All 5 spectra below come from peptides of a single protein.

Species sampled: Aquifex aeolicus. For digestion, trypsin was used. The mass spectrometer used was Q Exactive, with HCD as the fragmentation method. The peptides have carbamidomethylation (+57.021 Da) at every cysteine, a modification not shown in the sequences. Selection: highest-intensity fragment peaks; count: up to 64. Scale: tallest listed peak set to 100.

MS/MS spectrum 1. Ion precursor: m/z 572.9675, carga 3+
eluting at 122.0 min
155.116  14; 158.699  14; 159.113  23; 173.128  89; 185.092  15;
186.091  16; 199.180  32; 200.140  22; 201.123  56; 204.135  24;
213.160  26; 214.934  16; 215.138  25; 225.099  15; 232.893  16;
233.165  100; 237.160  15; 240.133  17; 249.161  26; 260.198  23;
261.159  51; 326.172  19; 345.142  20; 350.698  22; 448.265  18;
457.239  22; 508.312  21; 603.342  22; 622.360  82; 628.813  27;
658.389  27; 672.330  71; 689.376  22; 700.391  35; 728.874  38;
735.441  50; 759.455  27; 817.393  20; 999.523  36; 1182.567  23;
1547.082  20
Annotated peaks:
- y2 +GK, 204.14
- y3^2 +L, 159.11
- y8, 999.52
- y11^2 +GEA, 628.81
- y12^2 +S, 672.33
- y13^2 +L, 728.87
- b2 +FL, 261.16
- y10-17, 1182.57
- a2, 233.17
- internal SGEA, 345.14
Candidate peptides:
- FLLSGEAYFKEDLGK (99%)
Further peaks fit a co-eluting peptide: TVKETEEYINTFLK, 3+, precursor 572.30. Ions: b2 201.12, y2 260.20, y4 508.31, y5 622.36, y6 735.44, b7 817.39

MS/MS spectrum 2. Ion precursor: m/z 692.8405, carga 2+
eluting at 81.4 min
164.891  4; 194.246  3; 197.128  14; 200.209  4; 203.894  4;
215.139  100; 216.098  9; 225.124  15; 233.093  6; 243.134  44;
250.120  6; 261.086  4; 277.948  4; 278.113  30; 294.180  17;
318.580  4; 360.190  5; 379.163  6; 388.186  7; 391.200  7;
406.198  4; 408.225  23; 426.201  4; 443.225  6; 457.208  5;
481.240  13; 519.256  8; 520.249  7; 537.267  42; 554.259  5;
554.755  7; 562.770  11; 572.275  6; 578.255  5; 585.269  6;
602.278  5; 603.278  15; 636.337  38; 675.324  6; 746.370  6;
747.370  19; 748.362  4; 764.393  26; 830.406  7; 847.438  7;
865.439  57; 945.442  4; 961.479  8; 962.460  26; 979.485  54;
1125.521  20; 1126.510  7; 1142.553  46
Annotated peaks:
- y2 +FK, 294.18
- y3 +N, 408.23
- y4 +E, 537.27
- y5 +V, 636.34
- y6 +Q, 764.39
- y7 +T, 865.44
- y8 +N, 979.49
- y9 +Y, 1142.55
- b2 +EL, 243.13
- b3 +Y, 406.20
- y3-17, 391.20
- y4-18, 519.26
- y6-17, 747.37
- y7-18, 847.44
- y8-18, 961.48
- y8-17, 962.46
- y8-18^2, 481.24
- y9-17, 1125.52
- y9-18^2, 562.77
- b2-18, 225.12
- b3-18, 388.19
- b5-18, 603.28
- b7-18, 830.41
- a2, 215.14
- internal NT, 216.10
- internal YN-28, 250.12
- internal YN, 278.11
- internal YNT, 379.16
- internal NTQV, 443.23
Candidate peptides:
- ELYNTQVENFK (99%)

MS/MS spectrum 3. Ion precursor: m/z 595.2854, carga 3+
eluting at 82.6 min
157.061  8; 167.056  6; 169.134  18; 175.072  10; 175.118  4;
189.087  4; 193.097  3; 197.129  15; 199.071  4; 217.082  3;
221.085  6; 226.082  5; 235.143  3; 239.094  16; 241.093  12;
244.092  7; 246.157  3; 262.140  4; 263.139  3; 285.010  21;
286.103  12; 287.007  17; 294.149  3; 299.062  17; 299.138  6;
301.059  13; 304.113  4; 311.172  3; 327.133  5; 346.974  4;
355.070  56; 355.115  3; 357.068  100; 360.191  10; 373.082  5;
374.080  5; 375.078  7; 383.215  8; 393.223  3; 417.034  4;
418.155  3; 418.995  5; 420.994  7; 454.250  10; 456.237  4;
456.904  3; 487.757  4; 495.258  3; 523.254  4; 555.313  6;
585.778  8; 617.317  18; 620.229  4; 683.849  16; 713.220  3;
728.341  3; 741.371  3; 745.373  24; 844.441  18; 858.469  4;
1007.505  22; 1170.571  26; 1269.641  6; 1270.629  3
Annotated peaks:
- y1 +R, 175.12
- y2 +A, 246.16
- y3 +H, 383.22
- y4 +A, 454.25
- y5 +Y, 617.32
- y6 +Q, 745.37
- y7 +V, 844.44
- y8 +Y, 1007.51
- y9 +Y, 1170.57
- y9^2, 585.78
- y10 +V, 1269.64
- y11^2 +P, 683.85
- b2 +SS, 175.07
- b3 +E, 304.11
- b4 +N, 418.16
- y6-17, 728.34
- b2-18, 157.06
- b3-18, 286.10
- internal NPV, 311.17
- internal PVY, 360.19
- internal PVYY, 523.25
Candidate peptides:
- SSENPVYYVQYAHAR (99%)

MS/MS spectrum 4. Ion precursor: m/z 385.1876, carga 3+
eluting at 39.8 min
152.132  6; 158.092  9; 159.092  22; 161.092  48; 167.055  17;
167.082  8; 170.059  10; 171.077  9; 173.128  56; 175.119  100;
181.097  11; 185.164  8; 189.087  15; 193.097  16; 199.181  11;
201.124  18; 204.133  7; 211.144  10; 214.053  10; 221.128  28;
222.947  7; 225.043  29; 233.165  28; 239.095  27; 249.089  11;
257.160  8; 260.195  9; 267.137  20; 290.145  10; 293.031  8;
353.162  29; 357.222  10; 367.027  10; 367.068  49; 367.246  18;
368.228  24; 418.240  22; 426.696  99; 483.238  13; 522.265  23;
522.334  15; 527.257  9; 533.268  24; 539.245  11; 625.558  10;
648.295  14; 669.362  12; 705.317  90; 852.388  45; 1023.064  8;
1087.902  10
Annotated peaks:
- y1 +R, 175.12
- y2 +D, 290.15
- y3 +K, 418.24
- y4 +D, 533.27
- y4^2, 267.14
- y5 +D, 648.30
- y6 +G, 705.32
- y6^2, 353.16
- y7 +F, 852.39
- y7^2, 426.70
- y8^2 +L, 483.24
- b2 +TS, 189.09
- y1-17, 158.09
- b2-18, 171.08
- a2, 161.09
- internal SL-28, 173.13
- internal SL, 201.12
Candidate peptides:
- TSLFGDDKDR (99%)

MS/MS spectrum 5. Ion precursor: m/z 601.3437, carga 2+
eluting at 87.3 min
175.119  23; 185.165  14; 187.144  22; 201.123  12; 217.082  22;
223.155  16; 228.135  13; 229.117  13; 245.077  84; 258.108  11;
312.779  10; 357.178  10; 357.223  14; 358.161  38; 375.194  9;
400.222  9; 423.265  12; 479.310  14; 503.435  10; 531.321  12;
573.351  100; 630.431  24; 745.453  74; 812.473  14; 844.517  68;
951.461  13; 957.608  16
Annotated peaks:
- y1 +R, 175.12
- y5, 630.43
- y6 +D, 745.45
- y7 +V, 844.52
- y8 +L, 957.61
- y8^2, 479.31
- b2 +DE, 245.08
- b3 +L, 358.16
- a2, 217.08
- internal DI-28, 201.12
- internal DI, 229.12
Candidate peptides:
- DELVDITLKR (99%)

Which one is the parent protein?
Arginine--tRNA ligase (argS, O67068).

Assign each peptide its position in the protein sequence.
ELYNTQVENFK (15-25), FLLSGEAYFKEDLGK (96-110), TSLFGDDKDR (320-329), SSENPVYYVQYAHAR (453-467), DELVDITLKR (512-521).

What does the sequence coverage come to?
Covered residues: 61/583 (10%).